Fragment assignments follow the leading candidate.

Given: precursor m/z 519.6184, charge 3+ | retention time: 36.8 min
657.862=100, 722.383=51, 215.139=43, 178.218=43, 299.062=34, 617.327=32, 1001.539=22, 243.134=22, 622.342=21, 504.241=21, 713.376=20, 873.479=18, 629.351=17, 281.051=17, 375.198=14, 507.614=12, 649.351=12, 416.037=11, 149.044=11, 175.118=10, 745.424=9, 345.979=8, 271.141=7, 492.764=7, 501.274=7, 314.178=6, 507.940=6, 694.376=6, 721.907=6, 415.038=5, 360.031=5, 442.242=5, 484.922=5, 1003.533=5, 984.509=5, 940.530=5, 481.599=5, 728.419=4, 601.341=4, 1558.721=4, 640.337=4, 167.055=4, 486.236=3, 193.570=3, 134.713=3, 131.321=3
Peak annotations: 175.118 -> y1 +R, 375.198 -> y3 +AE, 504.241 -> y4 +E, 617.327 -> y5 +L, 745.424 -> y6 +K, 873.479 -> y7 +Q, 1001.539 -> y8 +Q, 501.274 -> y8^2, 622.342 -> y9^2 +K[GG], 657.862 -> y10^2 +A, 722.383 -> y11^2 +E, 243.134 -> b2 +LE, 940.530 -> b7, 486.236 -> y4-H2O, 984.509 -> y8-NH3, 492.764 -> y8-NH3^2, 649.351 -> y10-NH3^2, 713.376 -> y11-H2O^2, 215.139 -> a2, 442.242 -> internal AK[GG]Q
Plausible peptides:
1. LEAK[GG]QQKLEAER (0.99)
Modifications: a diglycine remnant of ubiquitin on K4 | Molecular formula: C65H113N21O23 | Monoisotopic mass: 1555.8318 Da | Error: +1.0 ppm | Explained intensity: 64% | Bond coverage: 10 of 11 | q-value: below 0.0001 | Protein match: Small integral membrane protein 11 (SMIM11, P58511) | Residues: 38-49 | Organism: Homo sapiens | Observed mass: 1555.833 Da

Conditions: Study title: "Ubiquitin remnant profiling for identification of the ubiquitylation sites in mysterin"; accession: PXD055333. Source organism: Homo sapiens. Recorded for this sample: strain: HEK293T; material: cells; genotype: mysterin RING finger and RZ finger mutant (H4014N/H4509A) overexpression; extract: K-ε-GG ubiquitin remnant peptide enrichment. Protease: trypsin. Instrument used: Orbitrap Fusion Lumos. Fragmentation used: HCD.